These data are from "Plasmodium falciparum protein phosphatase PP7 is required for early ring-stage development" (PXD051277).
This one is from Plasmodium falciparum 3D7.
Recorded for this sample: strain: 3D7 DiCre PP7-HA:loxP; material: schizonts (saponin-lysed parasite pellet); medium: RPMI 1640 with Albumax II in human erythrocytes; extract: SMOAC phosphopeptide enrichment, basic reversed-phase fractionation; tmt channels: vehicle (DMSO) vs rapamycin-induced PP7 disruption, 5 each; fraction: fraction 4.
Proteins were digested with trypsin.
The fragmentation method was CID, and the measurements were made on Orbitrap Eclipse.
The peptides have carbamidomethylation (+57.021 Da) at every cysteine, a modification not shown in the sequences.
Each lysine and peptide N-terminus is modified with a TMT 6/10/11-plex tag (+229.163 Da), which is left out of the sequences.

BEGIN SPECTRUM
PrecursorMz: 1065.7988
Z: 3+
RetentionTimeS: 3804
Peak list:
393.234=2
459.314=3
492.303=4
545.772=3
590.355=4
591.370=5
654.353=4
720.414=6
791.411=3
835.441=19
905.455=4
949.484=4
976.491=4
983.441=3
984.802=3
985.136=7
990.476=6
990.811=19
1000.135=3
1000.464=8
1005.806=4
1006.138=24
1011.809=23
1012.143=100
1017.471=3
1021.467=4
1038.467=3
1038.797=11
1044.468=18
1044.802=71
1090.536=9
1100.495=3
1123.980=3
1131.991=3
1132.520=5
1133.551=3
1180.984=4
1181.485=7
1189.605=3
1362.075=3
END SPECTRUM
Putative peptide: YVVEDNNS(ph)NM(ox)EEEQVNANHM(ox)MK [0.50]; else YVVEDNNS(ph)NM(ox)EEEQVNANHMM(ox)K [0.50]
The doubt is over which residue is modified.
Neutral mass: 3194.375 Da
Identified fragments for the first candidate: {"b1": 393.234, "b2": 492.303, "y7^2": 545.772, "y3-CH4SO": 590.355, "b3": 591.370, "y3": 654.353, "b4": 720.414, "y4": 791.411, "b5": 835.441, "y5": 905.455, "b6": 949.484, "y6": 976.491, "y14^2": 983.441, "p-CH4SO^3": 1044.468, "y7": 1090.536, "y17-H3PO4^2": 1131.991, "y17^2": 1180.984, "y17^2 isotope": 1181.485, "y8": 1189.605}